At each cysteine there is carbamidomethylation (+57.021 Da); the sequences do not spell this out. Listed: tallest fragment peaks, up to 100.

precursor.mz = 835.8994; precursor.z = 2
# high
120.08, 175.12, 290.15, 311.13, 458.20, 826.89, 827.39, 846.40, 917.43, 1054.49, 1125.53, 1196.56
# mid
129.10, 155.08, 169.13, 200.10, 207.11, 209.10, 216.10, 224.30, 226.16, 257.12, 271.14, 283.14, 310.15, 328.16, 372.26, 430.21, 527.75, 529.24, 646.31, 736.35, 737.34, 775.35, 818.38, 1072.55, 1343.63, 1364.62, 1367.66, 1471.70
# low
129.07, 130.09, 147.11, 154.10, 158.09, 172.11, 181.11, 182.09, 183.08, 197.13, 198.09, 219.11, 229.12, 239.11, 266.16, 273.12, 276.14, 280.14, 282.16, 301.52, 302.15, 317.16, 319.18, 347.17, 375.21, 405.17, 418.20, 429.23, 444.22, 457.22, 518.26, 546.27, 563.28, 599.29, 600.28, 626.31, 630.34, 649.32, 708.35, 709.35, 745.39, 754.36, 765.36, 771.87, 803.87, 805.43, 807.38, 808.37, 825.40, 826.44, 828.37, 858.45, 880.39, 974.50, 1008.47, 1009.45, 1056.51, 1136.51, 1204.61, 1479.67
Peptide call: QAGAFAAHAAEQLDDR, 99%
Elemental formula: C70H107N23O25
Theoretical neutral mass: 1669.7808 Da
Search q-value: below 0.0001
Protein match: Large ribosomal subunit assembly factor BipA (typA, A0ABY6IB10)
Measured neutral mass: 1669.784 Da
Order not fixed by the main ion series: none
Peaks accounted for: y2 290.15, y9 1054.49, y8 917.43, y1 175.12, p-17^2+ 827.39, y10 1125.53, y7 846.40, y11 1196.56, immonium F 120.08, p-18^2+ 826.89, b4-17 311.13, b5-17 458.20, b6-17 529.24, b2 200.10, y5 646.31, y12 1343.63, y9^2+ 527.75, y6 775.35, b4-18 310.15, y14^2+ 736.35, b8-17 737.34, y14 1471.70, b3 257.12, int(AH) 209.10, b4 328.16, b14-17 1364.62, int(AAH) 280.14, b2-17 183.08, b7-18 599.29, int(AG) 129.07, b5-18 457.22, int(AGAF) 347.17, a2 172.11, int(AF) 219.11, y2-17 273.12, b2-18 182.09, y4 518.26, b9-17 808.37, int(GAF) 276.14, b8 754.36, int(AH-28) 181.11, b3-18 239.11, b6 546.27, y15^2+ 771.87, int(LD) 229.12, b7-17 600.28, b12-17 1136.51, y3 405.17, y1-17 158.09, b9 825.40

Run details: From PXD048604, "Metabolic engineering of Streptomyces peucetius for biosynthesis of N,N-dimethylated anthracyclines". Organism of origin: Streptomyces peucetius subsp. caesius. The digesting enzyme was trypsin. Measured on Q Exactive HF (HCD).